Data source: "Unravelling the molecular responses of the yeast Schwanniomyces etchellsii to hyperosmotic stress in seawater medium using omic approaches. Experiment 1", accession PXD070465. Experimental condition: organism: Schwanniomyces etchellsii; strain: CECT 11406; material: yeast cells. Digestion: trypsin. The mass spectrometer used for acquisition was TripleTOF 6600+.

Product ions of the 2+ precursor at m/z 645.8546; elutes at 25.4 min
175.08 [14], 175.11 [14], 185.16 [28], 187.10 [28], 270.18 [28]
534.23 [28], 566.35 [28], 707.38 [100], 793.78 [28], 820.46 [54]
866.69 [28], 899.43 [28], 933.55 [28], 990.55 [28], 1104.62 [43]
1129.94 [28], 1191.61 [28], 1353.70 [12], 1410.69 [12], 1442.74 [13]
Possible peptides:
1) VSNGLIFLDNAK (0.99)
Chemical formula: C58H95N15O18 | Theoretical neutral mass: 1289.6980 Da | Precursor error: -2.6 ppm | Share of listed intensity explained: 51% | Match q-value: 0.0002 | Observed mass: 1289.695 Da
Assigned peaks:
707.38 y6
820.46 y7
933.55 y8
990.55 y9
1104.62 y10
1191.61 y11
187.10 b2